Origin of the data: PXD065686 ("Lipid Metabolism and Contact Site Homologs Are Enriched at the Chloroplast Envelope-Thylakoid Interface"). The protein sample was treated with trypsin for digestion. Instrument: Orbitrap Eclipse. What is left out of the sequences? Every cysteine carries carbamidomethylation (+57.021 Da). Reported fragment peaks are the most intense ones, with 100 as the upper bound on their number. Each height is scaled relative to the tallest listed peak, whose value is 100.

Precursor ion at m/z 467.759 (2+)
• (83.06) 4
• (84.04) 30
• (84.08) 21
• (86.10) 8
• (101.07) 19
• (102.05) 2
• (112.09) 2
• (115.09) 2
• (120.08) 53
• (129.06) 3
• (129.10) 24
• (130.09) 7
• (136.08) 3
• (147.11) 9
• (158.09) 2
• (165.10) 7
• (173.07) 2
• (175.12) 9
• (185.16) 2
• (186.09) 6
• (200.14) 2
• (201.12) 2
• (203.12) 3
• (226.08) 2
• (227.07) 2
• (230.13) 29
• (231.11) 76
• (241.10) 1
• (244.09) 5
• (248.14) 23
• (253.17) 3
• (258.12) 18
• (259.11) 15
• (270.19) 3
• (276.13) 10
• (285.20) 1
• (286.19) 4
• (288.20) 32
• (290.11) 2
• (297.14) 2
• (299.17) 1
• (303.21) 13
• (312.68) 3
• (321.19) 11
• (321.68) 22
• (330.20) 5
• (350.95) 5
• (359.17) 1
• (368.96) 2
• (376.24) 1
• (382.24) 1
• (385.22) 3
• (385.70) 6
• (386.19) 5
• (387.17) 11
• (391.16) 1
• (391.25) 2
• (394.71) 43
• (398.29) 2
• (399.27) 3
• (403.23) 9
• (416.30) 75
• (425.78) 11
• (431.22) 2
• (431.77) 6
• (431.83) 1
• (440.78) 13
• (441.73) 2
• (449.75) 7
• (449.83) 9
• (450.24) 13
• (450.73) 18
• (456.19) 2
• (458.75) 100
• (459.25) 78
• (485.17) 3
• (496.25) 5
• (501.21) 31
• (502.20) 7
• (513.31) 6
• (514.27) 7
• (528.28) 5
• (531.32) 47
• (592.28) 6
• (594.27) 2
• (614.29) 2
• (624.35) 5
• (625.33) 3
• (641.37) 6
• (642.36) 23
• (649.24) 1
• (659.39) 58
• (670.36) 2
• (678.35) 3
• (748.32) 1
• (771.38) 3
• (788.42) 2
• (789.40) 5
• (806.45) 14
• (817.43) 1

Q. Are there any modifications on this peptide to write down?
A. No.

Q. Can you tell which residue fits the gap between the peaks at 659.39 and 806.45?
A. Subtraction gives 147.06, which matches the residue mass of phenylalanine (F) (147.07).

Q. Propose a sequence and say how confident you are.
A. QFQDLRK
How sure: 0.99

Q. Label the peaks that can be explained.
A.
84.04 immonium Q-NH3
84.08 immonium K-NH3
86.10 immonium L/I
101.07 a1
112.09 immonium R-NH3
120.08 immonium F
129.10 y1-H2O
130.09 y1-NH3
147.11 y1
244.09 int. QD
248.14 a2
258.12 b2-H2O
259.11 b2-NH3
270.19 int. LR
276.13 b2
285.20 y2-H2O
286.19 y2-NH3
303.21 y2
321.19 y5-H2O++
321.68 y5-NH3++
330.20 y5++
385.22 int. DLR
385.70 b6-H2O++
386.19 b3-H2O
387.17 b3-NH3
391.16 int. FQD
394.71 b6++
398.29 y3-H2O
399.27 y3-NH3
416.30 y3
458.75 parent-H2O++
459.25 parent-NH3++
501.21 b4-H2O
502.20 b4-NH3
513.31 y4-H2O
531.32 y4
614.29 b5-H2O
641.37 y5-H2O
642.36 y5-NH3
659.39 y5
771.38 b6-NH3
806.45 y6

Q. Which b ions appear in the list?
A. b2 and b6.